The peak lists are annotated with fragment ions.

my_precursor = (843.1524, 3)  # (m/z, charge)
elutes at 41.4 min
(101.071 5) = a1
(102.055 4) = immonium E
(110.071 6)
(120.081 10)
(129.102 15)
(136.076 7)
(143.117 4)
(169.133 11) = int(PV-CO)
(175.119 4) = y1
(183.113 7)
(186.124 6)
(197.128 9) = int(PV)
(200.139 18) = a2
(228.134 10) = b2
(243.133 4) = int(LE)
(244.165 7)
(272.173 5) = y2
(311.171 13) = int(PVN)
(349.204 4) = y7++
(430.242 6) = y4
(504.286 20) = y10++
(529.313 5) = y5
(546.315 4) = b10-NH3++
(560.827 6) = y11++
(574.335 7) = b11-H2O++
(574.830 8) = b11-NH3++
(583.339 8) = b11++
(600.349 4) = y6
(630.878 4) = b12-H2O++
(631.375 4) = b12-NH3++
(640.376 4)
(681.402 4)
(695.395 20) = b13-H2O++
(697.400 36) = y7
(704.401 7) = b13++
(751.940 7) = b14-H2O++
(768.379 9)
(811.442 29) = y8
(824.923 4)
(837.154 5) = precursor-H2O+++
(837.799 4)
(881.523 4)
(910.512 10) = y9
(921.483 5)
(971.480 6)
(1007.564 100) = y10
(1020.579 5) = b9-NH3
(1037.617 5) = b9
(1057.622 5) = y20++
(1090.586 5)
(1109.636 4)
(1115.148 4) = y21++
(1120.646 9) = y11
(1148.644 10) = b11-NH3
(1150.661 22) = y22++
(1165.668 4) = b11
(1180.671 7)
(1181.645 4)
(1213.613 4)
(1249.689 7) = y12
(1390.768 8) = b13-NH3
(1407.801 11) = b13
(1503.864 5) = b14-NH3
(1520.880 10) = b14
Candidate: QVADLLRLQAGLELPVNPAVASPR (0.99)
Bond coverage: 16 of 23 | Protein: RNA methyltransferase, TrmA family (Amuc_0850, B2UQE8) | Position in protein: 110-133 | Taxon: Akkermansia muciniphila | Stretches of unproven order: Q1-V2, L5-Q9, A10-G11, A21-S22

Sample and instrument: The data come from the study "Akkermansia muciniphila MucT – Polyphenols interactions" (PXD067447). In terms of species, the sample is from Akkermansia muciniphila ATCC BAA-835. Sample details: strain: MucT (ATCC BAA-835); material: cells; medium: basal medium; treatment: vehicle control; time: 21 h. Protease: trypsin. Spectra from Orbitrap Exploris 480, fragmentation method HCD.